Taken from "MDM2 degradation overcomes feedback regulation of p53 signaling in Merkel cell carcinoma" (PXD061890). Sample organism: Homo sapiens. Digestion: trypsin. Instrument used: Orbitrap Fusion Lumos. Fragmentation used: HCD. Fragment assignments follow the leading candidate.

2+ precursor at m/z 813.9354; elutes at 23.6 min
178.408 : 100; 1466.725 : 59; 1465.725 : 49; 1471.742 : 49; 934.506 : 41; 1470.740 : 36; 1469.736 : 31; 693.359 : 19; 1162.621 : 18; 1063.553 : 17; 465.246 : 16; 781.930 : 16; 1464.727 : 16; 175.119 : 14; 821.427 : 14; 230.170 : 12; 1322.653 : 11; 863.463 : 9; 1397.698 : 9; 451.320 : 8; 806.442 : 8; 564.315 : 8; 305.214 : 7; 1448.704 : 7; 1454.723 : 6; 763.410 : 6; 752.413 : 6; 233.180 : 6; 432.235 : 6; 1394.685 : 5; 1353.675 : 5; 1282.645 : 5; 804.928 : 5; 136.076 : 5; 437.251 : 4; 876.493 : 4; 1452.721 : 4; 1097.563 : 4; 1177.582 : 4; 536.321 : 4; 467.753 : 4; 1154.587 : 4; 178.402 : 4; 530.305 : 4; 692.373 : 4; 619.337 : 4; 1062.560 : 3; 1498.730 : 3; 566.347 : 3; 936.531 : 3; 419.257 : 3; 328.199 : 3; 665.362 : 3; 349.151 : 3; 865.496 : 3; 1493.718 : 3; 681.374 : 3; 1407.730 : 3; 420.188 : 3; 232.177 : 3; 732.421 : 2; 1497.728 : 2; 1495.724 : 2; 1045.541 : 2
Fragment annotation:
136.076,immonium Y
175.119,y1
305.214,whole tag
328.199,y3-NH3
349.151,internal YGQ
420.188,internal AYGQ
437.251,a1
465.246,b1
530.305,y5
536.321,a2
564.315,b2
665.362,a3
693.359,b3
804.928,p-H2O²⁺
806.442,b4
821.427,y8
863.463,b5
934.506,b6
1045.541,y10-H2O
1063.553,y10
1097.563,b7
1154.587,b8
1162.621,y11
1282.645,b9
1353.675,b10
Hits: {"(+304.21)-C(+57.02)VELGAYGQAVR": "99%"}
Matched intensity: 31% | Cleavages seen: 11 of 11 | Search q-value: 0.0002 | Organism: Homo sapiens | Neutral mass: 1625.856 Da | Residues whose order the peaks leave open: none
Probable second peptide in the scan: (+304.21)-NC(+57.02)LALADDK(+304.21)/2 at m/z 814.45, with y1 451.320, y2 566.347, y3 681.374, b3 692.373, y4 752.413, b4 763.410, y5 865.496, b5 876.493, y6 936.531, b7 1062.560, b8 1177.582